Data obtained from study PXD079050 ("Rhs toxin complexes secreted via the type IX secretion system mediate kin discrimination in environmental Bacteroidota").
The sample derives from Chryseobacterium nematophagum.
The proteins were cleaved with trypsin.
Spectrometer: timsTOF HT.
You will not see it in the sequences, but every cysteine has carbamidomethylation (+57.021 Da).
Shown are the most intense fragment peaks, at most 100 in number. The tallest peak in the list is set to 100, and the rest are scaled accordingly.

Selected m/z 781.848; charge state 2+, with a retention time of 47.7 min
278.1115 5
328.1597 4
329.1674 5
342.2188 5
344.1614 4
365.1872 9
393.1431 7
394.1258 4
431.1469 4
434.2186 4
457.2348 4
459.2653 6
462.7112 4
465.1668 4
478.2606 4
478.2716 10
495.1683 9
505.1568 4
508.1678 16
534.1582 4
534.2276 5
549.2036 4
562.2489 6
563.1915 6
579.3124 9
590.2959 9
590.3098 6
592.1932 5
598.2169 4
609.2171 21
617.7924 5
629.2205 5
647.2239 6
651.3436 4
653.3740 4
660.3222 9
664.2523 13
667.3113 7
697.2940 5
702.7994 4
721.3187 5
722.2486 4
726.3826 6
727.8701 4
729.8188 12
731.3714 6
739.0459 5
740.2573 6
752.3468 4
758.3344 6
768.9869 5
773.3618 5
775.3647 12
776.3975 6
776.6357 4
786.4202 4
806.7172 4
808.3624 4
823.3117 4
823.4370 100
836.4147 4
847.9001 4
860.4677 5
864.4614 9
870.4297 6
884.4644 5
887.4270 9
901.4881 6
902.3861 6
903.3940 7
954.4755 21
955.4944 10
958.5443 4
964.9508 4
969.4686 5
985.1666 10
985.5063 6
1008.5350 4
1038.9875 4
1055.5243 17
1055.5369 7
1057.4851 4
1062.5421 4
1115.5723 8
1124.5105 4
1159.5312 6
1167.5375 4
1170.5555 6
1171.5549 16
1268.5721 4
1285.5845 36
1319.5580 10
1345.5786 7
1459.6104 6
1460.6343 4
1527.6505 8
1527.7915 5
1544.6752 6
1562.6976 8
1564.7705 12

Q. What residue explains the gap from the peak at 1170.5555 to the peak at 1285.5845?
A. Delta = 115.0290; match: aspartate (D) (residue mass 115.0269).

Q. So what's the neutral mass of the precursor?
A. With 1.00728 as the proton mass, (m/z − 1.00728) × 2 = 1561.681 Da.

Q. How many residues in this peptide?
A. It has 13 residues.

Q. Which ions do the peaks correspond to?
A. y3 +MSK (365.1872), y4 +I (478.2716), y5 +T (579.3124), y6 +F (726.3826), y7 +P (823.4370), y8 +M (954.4755), y9 +T (1055.5243), y10 +D (1170.5555), y11 +D (1285.5845), b2 +NY (278.1115), b3 +D (393.1431), b4 +D (508.1678), b5 +T (609.2171), b6 +M (740.2573), y11-NH3 (1268.5721), b5-NH3 (592.1932), b6-H2O (722.2486), precursor (1562.6976), int. YDD (394.1258)

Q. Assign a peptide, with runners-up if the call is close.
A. NYDDTMPFTIMSK (almost certain)